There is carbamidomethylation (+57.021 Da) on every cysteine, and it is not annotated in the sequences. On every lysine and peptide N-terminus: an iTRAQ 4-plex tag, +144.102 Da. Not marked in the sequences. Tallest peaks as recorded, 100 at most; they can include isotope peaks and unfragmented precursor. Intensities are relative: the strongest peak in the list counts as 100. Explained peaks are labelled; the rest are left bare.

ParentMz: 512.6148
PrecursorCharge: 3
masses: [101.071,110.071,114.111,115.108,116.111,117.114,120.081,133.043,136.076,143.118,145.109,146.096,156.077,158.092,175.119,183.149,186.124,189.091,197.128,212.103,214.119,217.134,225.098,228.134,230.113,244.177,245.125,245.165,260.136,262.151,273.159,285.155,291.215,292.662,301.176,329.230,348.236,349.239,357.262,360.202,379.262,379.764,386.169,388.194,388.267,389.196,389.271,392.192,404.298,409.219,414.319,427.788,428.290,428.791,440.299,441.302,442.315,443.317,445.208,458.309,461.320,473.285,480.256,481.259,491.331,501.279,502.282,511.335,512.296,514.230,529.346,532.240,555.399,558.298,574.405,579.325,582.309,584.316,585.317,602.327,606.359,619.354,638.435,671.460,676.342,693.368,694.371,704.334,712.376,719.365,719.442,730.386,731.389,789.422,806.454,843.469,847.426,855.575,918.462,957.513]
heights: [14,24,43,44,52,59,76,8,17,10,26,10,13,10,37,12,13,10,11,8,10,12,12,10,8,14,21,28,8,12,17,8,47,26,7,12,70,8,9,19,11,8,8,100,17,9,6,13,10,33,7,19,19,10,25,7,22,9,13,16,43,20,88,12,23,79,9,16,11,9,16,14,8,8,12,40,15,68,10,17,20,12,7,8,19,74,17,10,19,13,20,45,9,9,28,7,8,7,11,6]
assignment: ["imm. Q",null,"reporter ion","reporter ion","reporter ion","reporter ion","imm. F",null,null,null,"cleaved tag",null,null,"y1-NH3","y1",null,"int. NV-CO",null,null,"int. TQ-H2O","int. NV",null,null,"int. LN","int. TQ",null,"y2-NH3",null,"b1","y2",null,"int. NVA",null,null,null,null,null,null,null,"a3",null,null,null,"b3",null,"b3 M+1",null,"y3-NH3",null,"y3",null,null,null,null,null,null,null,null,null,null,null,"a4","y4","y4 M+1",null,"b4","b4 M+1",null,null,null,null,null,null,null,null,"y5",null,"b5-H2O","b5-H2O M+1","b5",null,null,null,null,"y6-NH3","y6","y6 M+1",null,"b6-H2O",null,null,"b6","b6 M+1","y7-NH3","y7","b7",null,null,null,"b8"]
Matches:
* DGALTQLNVAFSR	very strong
Modifications: only the fixed ones; Chemical formula: C64[13C]3H110N19[15N]O21; Mass error: +0.0 ppm; Backbone bonds with an ion: 11 of 12; Source protein: NADPH--cytochrome P450 reductase (Por, P37040); Organism: Mus musculus; Residues the ladder does not order: G2-A3

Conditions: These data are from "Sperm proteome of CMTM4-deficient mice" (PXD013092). The biological material was derived from Mus musculus. Conditions of this sample: material: sperm; itraq mix: Cmtm4 knockout and wild type. Proteins were cut into peptides with trypsin. Recorded on Q Exactive.